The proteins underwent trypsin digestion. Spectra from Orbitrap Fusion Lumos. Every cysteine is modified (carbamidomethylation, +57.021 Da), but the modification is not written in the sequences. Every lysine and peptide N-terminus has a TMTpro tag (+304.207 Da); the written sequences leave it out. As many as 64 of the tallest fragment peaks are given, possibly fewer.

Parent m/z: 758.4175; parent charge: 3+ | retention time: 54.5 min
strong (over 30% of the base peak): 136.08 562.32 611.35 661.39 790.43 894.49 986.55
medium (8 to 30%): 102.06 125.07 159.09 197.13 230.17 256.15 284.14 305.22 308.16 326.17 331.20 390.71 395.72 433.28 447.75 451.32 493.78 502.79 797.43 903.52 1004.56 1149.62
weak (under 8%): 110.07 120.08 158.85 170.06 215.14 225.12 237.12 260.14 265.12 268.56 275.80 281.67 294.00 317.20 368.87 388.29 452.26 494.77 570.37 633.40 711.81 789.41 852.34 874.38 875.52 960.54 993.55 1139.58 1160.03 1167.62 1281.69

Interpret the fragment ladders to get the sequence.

For precursor m/z 758.4175 and charge 3+: neutral mass 2272.231 Da.

y-ion ladder, read starting at the C-terminus, from H2O plus a proton (19.018):
y1 451.32: +432.30 = K(+304.21)
y2 611.35: +160.03 = C(+57.02)
y3 797.43: +186.08 = W
y4 894.49: +97.06 = P
y5 993.55: +99.06 = V
Interval from the last y ion to the full peptide (MH+): 1279.69 = an unread stretch

Here is the b series, read from the N-terminus and starting from a proton (1.007):
b1 433.28: +432.27 = Q with the terminal +304.21
b2 562.32: +129.04 = E
b3 661.39: +99.07 = V
b4 790.43: +129.04 = E
b5 903.52: +113.09 = L/I
b6 1004.56: +101.04 = T
b7 1167.62: +163.06 = Y

From b 1167.62, y 993.55 and the neutral mass: 113.08 = L/I

The assignment is QEVEITYLVPWCK, and calculation gives its mass as 2272.242 Da. The ladders do not distinguish L from I.

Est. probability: 90%
Marked peaks: 102.06 immonium E; 136.08 immonium Y; 159.09 immonium W; 197.13 internal-VP; 215.14 internal-IT; 237.12 internal-TY-28; 256.15 internal-PW-28; 265.12 internal-TY; 284.14 internal-PW; 305.22 tag ion; 390.71 y3-17^2+; 433.28 b1; 447.75 y4^2+; 451.32 y1; 562.32 b2; 611.35 y2; 633.40 a3; 661.39 b3; 790.43 b4; 797.43 y3; 875.52 a5; 894.49 y4; 903.52 b5; 986.55 b6-18; 993.55 y5; 1004.56 b6; 1149.62 b7-18; 1167.62 b7